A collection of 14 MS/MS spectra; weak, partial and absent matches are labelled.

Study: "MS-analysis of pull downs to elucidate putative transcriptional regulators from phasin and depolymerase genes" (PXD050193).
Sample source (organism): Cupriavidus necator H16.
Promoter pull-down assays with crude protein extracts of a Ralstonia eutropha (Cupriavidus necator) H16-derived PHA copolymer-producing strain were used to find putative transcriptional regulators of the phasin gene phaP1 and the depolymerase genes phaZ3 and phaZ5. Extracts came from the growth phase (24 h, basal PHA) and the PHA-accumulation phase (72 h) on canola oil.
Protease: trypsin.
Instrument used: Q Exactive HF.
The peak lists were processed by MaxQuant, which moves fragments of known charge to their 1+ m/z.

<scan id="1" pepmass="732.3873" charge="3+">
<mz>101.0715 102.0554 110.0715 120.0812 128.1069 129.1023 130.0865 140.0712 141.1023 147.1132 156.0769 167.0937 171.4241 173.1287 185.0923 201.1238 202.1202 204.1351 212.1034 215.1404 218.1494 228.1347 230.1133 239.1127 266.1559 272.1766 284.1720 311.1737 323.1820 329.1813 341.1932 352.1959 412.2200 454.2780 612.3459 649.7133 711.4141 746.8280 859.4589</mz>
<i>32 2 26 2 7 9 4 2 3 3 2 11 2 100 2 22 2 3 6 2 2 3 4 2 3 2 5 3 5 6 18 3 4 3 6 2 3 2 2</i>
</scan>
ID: TVQTVLTHLENTM(ox)VSAIH(cam)K (prob. 0.40)
Measured neutral mass: 2194.140 Da
Annotation:
- y1, 147.1132
- y2, 341.1932
- y3, 454.2780
- y5, 612.3459
- y6, 711.4141
- b2, 201.1238
- b3, 329.1813
- y1-H2O, 129.1023
- y1-NH3, 130.0865
- y2-H2O, 323.1820
- b3-H2O, 311.1737
- b4-H2O, 412.2200
- a2, 173.1287
- internal QT-CO, 202.1202
- internal QT-H2O, 212.1034
- internal LT, 215.1404
- internal VQ, 228.1347
- internal QT, 230.1133
- internal TH, 239.1127
- internal LTH, 352.1959
- imm(Q), 101.0715
- imm(E), 102.0554
- imm(H), 110.0715

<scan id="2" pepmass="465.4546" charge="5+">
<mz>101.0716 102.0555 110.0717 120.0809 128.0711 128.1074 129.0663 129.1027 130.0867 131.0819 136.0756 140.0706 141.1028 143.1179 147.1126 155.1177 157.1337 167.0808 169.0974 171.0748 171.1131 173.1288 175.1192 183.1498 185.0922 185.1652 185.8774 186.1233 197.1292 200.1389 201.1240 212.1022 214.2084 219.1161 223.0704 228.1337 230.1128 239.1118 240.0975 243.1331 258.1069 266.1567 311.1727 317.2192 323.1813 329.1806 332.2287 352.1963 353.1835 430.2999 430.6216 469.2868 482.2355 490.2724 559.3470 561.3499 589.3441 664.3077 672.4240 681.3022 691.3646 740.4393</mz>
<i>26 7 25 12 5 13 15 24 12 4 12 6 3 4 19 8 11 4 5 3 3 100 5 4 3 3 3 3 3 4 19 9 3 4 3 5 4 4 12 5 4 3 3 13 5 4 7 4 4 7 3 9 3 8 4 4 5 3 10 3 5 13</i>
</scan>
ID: TVQTVLTHLENTM(ox)VSAIHK(cam)K (prob. 0.35)
Measured neutral mass: 2322.237 Da
Annotation:
- y1, 147.1126
- y2, 332.2287
- y3, 469.2868
- y6, 740.4393
- b2, 201.1240
- b3, 329.1806
- y1-H2O, 129.1027
- y1-NH3, 130.0867
- b3-H2O, 311.1727
- a2, 173.1288
- internal LTH, 352.1963
- imm(Q), 101.0716
- imm(E), 102.0555
- imm(H), 110.0717

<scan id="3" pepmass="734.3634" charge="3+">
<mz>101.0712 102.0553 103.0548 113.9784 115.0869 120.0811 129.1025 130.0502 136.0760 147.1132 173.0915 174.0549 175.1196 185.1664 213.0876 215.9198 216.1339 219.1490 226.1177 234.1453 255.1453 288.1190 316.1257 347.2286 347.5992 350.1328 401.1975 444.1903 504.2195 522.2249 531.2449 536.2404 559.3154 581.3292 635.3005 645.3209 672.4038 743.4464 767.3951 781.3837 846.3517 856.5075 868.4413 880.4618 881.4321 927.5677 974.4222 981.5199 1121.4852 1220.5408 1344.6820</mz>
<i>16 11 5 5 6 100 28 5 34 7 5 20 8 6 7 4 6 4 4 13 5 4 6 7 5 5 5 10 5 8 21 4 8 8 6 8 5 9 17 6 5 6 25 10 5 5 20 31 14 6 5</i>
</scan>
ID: KSEADPW(diox)QFVITADYALSK (prob. 0.85)
Source protein: Porin (H16_A3402, Q0K6A1)
Residues: 323-341
Measured neutral mass: 2200.068 Da
Order taken from the database: K1-S2, A4-D5, P6-W7, A13-D14, Y15-A16
Annotation:
- y1, 147.1132
- y2, 234.1453
- y3, 347.2286
- y5, 581.3292
- y7, 767.3951
- y8, 868.4413
- y9, 981.5199
- b2, 216.1339
- b3²⁺, 173.0915
- b5, 531.2449
- b7, 846.3517
- b8, 974.4222
- b9, 1121.4852
- b10, 1220.5408
- y1-H2O, 129.1025
- internal DP, 213.0876
- internal SEA, 288.1190
- internal ADY, 350.1328
- internal PW(diox)Q, 444.1903
- imm(Q), 101.0712
- imm(E), 102.0553
- imm(F), 120.0811
- imm(Y), 136.0760

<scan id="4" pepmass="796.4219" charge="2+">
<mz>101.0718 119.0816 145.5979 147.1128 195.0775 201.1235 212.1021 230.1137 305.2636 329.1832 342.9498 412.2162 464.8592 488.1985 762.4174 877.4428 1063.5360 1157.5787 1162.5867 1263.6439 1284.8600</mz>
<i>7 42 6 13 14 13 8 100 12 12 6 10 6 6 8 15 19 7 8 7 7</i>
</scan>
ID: TQVTVSVN(deam)GSVQMLK (prob. 0.90)
Source protein: DUF541 domain-containing protein (H16_A2977, Q0K7G8)
Residues: 218-232
Measured neutral mass: 1590.829 Da
Order taken from the database: T1-Q2, T4-V5, S6-V7, G9-L14
Annotation:
- y1, 147.1128
- y7, 762.4174
- y8, 877.4428
- y10, 1063.5360
- b2, 230.1137
- b3, 329.1832
- b2-H2O, 212.1021
- b4-H2O, 412.2162
- internal VT, 201.1235
- imm(Q), 101.0718

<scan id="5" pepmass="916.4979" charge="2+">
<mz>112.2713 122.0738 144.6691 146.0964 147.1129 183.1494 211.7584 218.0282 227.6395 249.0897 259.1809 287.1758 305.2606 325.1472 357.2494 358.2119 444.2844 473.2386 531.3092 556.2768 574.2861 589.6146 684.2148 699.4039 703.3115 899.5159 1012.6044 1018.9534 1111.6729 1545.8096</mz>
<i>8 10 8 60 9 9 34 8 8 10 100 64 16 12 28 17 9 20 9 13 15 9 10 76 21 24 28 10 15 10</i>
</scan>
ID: (+26)-LFADTM(ox)VITVPASSPIK (prob. 0.90)
Source protein: Probable extra-cytoplasmic solute receptor,putative component of transport system, tripartite tricarboxylate transport (TTT) family (H16_A3718, Q0K5E7)
Residues: 122-138
Measured neutral mass: 1830.981 Da
Order taken from the database: L1-F2, T9-V10, P11-A12, P15-I16
Annotation:
- y1, 147.1129
- y3, 357.2494
- y4, 444.2844
- y5, 531.3092
- y7, 699.4039
- y9, 899.5159
- y10, 1012.6044
- y11, 1111.6729
- y15, 1545.8096
- b2, 287.1758
- b3, 358.2119
- b4, 473.2386
- b5, 574.2861
- b5-H2O, 556.2768
- b6-H2O, 703.3115
- a2, 259.1809
- internal TM(ox), 249.0897

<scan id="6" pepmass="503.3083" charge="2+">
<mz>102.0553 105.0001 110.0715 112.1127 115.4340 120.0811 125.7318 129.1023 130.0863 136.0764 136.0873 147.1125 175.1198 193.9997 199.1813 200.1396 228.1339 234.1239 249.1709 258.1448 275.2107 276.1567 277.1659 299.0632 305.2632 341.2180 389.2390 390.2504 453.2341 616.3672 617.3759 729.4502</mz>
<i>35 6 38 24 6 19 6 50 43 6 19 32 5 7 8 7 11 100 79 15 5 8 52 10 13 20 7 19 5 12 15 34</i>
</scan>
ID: (+26)-IHIINLEK (prob. 0.90)
Source protein: Small ribosomal subunit protein uS2 (rpsB, Q0KA16)
Residues: 37-44
Measured neutral mass: 1004.602 Da
Order taken from the database: I1-H2, I4-N5
Annotation:
- y1, 147.1125
- y2, 276.1567
- y3, 389.2390
- y5, 616.3672
- y6, 729.4502
- b2, 277.1659
- b3, 390.2504
- b5, 617.3759
- y1-H2O, 129.1023
- y1-NH3, 130.0863
- y2-H2O, 258.1448
- a1, 112.1127
- a2, 249.1709
- internal IN-CO, 200.1396
- internal IN, 228.1339
- internal IIN, 341.2180
- imm(E), 102.0553
- imm(H), 110.0715

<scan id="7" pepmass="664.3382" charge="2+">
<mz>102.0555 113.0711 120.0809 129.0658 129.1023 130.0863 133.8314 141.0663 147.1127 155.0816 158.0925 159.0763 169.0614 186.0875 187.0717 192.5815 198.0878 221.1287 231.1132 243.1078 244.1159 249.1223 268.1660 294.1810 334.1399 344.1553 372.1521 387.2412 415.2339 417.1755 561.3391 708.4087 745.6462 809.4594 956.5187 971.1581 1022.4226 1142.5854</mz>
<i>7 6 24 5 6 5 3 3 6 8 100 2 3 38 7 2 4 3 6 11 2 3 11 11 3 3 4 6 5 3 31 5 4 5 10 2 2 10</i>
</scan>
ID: (cam)-GAGEFTFPGLFK (prob. 0.65)
Measured neutral mass: 1326.662 Da
Annotation:
- y1, 147.1127
- y2, 294.1810
- y5, 561.3391
- y6, 708.4087
- y7, 809.4594
- y8, 956.5187
- y10, 1142.5854
- b2, 186.0875
- b3, 243.1078
- b4, 372.1521
- y1-H2O, 129.1023
- y1-NH3, 130.0863
- a2, 158.0925
- a4, 344.1553
- internal AG, 129.0658
- internal PG, 155.0816
- internal GE-CO, 159.0763
- internal GE-H2O, 169.0614
- internal GE, 187.0717
- internal FT-CO, 221.1287
- internal FT-H2O, 231.1132
- internal FT, 249.1223
- internal PGL, 268.1660
- internal GEF, 334.1399
- internal FPGL, 415.2339
- imm(E), 102.0555
- imm(F), 120.0809

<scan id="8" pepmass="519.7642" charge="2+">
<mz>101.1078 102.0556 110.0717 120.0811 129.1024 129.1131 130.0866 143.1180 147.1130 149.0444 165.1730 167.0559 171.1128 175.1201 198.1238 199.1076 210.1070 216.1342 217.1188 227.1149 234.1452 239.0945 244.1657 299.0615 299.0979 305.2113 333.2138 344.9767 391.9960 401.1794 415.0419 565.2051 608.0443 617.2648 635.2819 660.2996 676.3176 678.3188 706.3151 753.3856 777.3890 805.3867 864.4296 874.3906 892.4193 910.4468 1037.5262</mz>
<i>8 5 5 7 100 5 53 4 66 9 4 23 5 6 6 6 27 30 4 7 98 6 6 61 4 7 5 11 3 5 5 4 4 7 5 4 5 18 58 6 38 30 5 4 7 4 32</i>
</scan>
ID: (ac)-SRDFSAVSK (prob. 0.85)
Source protein: DUF541 domain-containing protein (H16_A2977, Q0K7G8)
Residues: 115-123
Measured neutral mass: 1037.514 Da
Order taken from the database: S1-R2, F4-S5
Annotation:
- y1, 147.1130
- y2, 234.1452
- y3, 333.2138
- y7, 753.3856
- b3, 401.1794
- b5, 635.2819
- b6, 706.3151
- b7, 805.3867
- b8, 892.4193
- y1-H2O, 129.1024
- y1-NH3, 130.0866
- y2-H2O, 216.1342
- y2-NH3, 217.1188
- b5-H2O, 617.2648
- a1, 102.0556
- a6, 678.3188
- a7, 777.3890
- a8, 864.4296
- internal AV-CO, 143.1180
- internal AV, 171.1128
- imm(K), 101.1078
- imm(F), 120.0811
- imm(R), 129.1131

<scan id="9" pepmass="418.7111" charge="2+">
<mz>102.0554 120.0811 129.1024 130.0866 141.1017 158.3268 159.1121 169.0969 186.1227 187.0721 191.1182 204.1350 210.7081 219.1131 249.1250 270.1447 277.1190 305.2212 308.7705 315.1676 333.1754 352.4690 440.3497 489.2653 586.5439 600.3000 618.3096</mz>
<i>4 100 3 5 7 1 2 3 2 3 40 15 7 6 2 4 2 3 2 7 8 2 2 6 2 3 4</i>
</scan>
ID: AFEGVEK(cam) (prob. 0.40); or AFEGVE(cam)K (prob. 0.15)
Localization is not certain.
Measured neutral mass: 835.408 Da
Annotation (top candidate):
- y1, 204.1350
- y2, 333.1754
- y4, 489.2653
- y5, 618.3096
- b2, 219.1131
- y1-H2O, 186.1227
- y2-H2O, 315.1676
- y5-H2O, 600.3000
- a2, 191.1182
- internal EG, 187.0721
- internal FE-CO, 249.1250
- internal FE, 277.1190
- imm(E), 102.0554
- imm(F), 120.0811

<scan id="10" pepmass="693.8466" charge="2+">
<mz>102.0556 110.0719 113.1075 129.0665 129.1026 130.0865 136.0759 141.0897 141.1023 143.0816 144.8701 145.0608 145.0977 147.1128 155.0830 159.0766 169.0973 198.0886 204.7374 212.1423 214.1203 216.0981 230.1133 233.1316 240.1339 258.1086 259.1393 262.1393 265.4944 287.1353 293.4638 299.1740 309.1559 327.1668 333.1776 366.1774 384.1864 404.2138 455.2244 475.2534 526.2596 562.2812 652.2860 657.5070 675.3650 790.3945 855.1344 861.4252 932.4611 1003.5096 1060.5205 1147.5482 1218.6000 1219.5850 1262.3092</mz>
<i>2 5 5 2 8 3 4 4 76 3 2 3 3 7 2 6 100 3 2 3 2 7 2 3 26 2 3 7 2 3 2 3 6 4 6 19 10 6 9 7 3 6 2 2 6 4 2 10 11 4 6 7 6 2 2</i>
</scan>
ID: (+26)-AAASGAAADLSAAADK (prob. 0.85)
Source protein: LIPOPROTEIN (H16_A3341, Q0K6G1)
Residues: 61-76
Measured neutral mass: 1385.679 Da
Order taken from the database: A1-A2
Annotation:
- y1, 147.1128
- y2, 262.1393
- y3, 333.1776
- y4, 404.2138
- y5, 475.2534
- y6, 562.2812
- y7, 675.3650
- y8, 790.3945
- y9, 861.4252
- y10, 932.4611
- y11, 1003.5096
- y12, 1060.5205
- y13, 1147.5482
- y14, 1218.6000
- b2, 169.0973
- b3, 240.1339
- b4, 327.1668
- b5, 384.1864
- b6, 455.2244
- b7, 526.2596
- y1-H2O, 129.1026
- y1-NH3, 130.0865
- b4-H2O, 309.1559
- b5-H2O, 366.1774
- a2, 141.1023
- a3, 212.1423
- internal GA, 129.0665
- internal AA, 143.0816
- internal SG, 145.0608
- internal AS, 159.0766
- internal ASG-H2O, 198.0886
- internal AAA, 214.1203
- internal ASG, 216.0981
- internal AAS, 230.1133
- internal AAD, 258.1086
- internal AASG, 287.1353

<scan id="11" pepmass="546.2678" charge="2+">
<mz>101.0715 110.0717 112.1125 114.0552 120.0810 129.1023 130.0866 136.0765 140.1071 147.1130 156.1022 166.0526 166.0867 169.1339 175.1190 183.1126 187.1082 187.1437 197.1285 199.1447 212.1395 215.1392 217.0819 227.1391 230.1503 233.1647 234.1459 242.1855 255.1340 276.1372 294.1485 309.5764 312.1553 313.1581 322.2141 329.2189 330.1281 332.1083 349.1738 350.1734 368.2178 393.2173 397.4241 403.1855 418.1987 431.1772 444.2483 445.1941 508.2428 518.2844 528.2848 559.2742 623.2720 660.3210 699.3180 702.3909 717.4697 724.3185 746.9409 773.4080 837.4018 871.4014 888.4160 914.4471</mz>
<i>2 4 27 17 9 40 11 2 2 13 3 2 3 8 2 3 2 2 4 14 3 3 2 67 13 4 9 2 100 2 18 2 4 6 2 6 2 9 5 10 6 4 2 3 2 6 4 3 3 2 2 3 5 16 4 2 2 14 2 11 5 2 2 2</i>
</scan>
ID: (+26)-IDITDDVM(ox)K (prob. 0.85)
Source protein: Hypothetical outer membrane protein (H16_A2046, Q0KA25)
Residues: 160-168
Measured neutral mass: 1090.521 Da
Order taken from the database: none
Annotation:
- y1, 147.1130
- y2, 294.1485
- y3, 393.2173
- y4, 508.2428
- y5, 623.2720
- y6, 724.3185
- y7, 837.4018
- b1, 140.1071
- b2, 255.1340
- b3, 368.2178
- b6, 699.3180
- y1-H2O, 129.1023
- y1-NH3, 130.0866
- y2-CH4SO, 230.1503
- y2-H2O, 276.1372
- y3-CH4SO, 329.2189
- y4-CH4SO, 444.2483
- y5-CH4SO, 559.2742
- y6-CH4SO, 660.3210
- y7-CH4SO, 773.4080
- a1, 112.1125
- a2, 227.1391
- internal IT-CO, 187.1437
- internal IT-H2O, 197.1285
- internal IT, 215.1392
- internal TD, 217.0819
- internal DDV, 330.1281
- internal TDD, 332.1083
- internal TDDV, 431.1772
- internal DITD, 445.1941

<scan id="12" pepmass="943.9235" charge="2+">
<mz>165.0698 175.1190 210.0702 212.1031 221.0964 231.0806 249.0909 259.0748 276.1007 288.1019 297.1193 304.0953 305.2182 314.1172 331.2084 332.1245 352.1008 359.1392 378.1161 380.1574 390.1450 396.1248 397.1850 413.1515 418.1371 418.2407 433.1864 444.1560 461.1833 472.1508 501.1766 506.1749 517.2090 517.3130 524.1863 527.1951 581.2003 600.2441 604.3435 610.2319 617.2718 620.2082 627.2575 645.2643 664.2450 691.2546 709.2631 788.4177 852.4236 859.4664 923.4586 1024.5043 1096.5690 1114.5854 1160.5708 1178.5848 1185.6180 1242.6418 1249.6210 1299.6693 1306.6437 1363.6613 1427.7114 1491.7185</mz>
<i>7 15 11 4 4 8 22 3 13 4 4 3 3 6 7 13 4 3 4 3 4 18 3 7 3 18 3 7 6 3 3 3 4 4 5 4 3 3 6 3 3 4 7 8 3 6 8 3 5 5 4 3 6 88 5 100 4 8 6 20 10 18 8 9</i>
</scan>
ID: M(diox)TMQGGAPGTATM(ox)SVSGVR (prob. 0.45); or MTM(diox)QGGAPGTATM(ox)SVSGVR (prob. 0.40)
Localization is not certain.
Source protein: Membrane protein (H16_A0993, Q0KCY5)
Residues: 53-71
Measured neutral mass: 1885.832 Da
Annotation (top candidate):
- y1, 175.1190
- y3, 331.2084
- y4, 418.2407
- y5, 517.3130
- y6, 604.3435
- y8, 852.4236
- y9, 923.4586
- y10, 1024.5043
- y12, 1178.5848
- y13, 1249.6210
- y14, 1306.6437
- y15, 1363.6613
- y16, 1491.7185
- b3, 396.1248
- b4, 524.1863
- b5, 581.2003
- b7, 709.2631
- y9-CH4SO, 859.4664
- y12-CH4SO, 1114.5854
- y12-H2O, 1160.5708
- y13-CH4SO, 1185.6180
- y14-CH4SO, 1242.6418
- y15-CH4SO, 1299.6693
- b3-H2O, 378.1161
- b4-H2O, 506.1749
- b7-H2O, 691.2546
- internal TM(ox)-CO, 221.0964
- internal TM(ox)-H2O, 231.0806
- internal TM(ox), 249.0909

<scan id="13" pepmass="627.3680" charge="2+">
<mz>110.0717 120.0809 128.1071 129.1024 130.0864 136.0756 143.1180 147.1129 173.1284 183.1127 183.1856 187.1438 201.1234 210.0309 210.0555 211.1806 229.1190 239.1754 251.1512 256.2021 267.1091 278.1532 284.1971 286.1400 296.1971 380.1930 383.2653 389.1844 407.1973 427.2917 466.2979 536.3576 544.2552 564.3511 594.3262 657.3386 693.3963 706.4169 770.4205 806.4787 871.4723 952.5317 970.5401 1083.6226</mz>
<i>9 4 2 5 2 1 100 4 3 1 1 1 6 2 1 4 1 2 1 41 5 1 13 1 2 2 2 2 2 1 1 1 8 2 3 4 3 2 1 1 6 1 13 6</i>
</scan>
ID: (cam)-ILVTLLHEMK (prob. 0.85)
Source protein: Acetyl-CoA acetyltransferase (phaA, P14611)
Residues: 358-367
Measured neutral mass: 1252.721 Da
Order taken from the database: none
Annotation:
- y1, 147.1129
- y2, 278.1532
- y3, 407.1973
- y4, 544.2552
- y5, 657.3386
- y6, 770.4205
- y7, 871.4723
- y8, 970.5401
- y9, 1083.6226
- b2, 284.1971
- b3, 383.2653
- y1-H2O, 129.1024
- y1-NH3, 130.0864
- y3-H2O, 389.1844
- y8-H2O, 952.5317
- b4-H2O, 466.2979
- a1, 143.1180
- a2, 256.2021
- internal VT-CO, 173.1284
- internal VT-H2O, 183.1127
- internal VT, 201.1234
- internal LH, 251.1512
- internal HE, 267.1091
- internal LHE, 380.1930
- internal LVTL, 427.2917
- imm(H), 110.0717

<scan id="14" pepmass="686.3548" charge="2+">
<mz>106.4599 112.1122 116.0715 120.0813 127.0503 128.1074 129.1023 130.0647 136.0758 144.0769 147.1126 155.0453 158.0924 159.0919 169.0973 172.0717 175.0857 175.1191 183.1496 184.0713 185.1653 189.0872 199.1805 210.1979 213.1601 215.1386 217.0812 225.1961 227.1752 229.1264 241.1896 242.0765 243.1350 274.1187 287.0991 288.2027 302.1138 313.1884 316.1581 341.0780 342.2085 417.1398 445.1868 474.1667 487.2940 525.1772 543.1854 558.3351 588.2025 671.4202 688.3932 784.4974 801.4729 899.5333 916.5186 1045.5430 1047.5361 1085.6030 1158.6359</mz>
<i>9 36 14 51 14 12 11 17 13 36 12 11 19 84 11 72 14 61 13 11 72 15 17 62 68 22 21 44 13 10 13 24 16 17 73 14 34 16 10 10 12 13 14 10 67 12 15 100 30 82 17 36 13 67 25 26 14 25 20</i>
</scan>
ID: (cam)-GGDWDLIAGALAR (prob. 0.70)
Measured neutral mass: 1370.695 Da
Annotation:
- y1, 175.1191
- y5, 487.2940
- y6, 558.3351
- y7, 671.4202
- y8, 784.4974
- y9, 899.5333
- y10, 1085.6030
- b2, 172.0717
- b3, 287.0991
- b5, 588.2025
- y1-NH3, 158.0924
- y2-NH3, 229.1264
- y3-NH3, 342.2085
- a2, 144.0769
- internal LI-CO, 199.1805
- internal LI, 227.1752
- internal DW-CO, 274.1187
- internal DW, 302.1138
- internal IAGA, 313.1884
- internal DWD, 417.1398
- imm(W), 159.0919